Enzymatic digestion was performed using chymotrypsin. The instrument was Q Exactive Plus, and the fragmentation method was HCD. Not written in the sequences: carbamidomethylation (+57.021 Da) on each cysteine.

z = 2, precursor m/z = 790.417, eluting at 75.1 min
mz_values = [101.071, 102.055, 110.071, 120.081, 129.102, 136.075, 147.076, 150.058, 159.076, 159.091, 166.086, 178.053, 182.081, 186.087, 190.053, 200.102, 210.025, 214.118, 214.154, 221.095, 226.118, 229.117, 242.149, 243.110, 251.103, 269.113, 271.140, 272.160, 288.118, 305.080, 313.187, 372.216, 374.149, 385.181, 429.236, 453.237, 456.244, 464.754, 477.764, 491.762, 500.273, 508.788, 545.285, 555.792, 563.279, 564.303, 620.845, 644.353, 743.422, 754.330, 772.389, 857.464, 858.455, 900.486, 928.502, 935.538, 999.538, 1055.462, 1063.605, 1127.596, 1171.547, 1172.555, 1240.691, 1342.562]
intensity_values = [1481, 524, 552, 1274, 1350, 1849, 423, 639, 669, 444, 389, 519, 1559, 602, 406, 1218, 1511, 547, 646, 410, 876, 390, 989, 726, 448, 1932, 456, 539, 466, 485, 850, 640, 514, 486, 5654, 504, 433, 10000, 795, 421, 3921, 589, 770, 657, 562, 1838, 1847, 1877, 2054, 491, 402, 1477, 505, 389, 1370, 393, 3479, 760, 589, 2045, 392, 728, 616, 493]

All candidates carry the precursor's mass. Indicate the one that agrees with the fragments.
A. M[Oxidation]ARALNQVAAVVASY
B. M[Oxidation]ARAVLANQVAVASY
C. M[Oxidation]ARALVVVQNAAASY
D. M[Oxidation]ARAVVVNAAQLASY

M[Oxidation]ARAVVVNAAQLASY, option D. How many b and y ions does each candidate match? 5 for A, 5 for B, 4 for C and 17 for D.

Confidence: 99%
Marked peaks: 101.071 (immonium Q), 136.075 (immonium Y), 159.076 (AS internal), 182.081 (y1), 186.087 (NA internal), 200.102 (AQ internal), 214.118 (VN internal), 214.154 (QL-28 internal), 242.149 (QL internal), 251.103 (y2-18), 269.113 (y2), 271.140 (AAQ internal), 272.160 (LAS internal), 313.187 (VVN internal), 372.216 (b7^2), 385.181 (NAAQ internal), 429.236 (b8^2), 453.237 (y4), 456.244 (b9-17^2), 464.754 (b9^2), 491.762 (b10-17^2), 500.273 (b10^2), 545.285 (b5), 555.792 (b11-17^2), 563.279 (y5-18), 564.303 (b11^2), 620.845 (b12^2), 644.353 (b6), 743.422 (b7), 857.464 (b8), 928.502 (b9), 935.538 (b10-64), 999.538 (b10), 1063.605 (b11-64), 1127.596 (b11), 1240.691 (b12)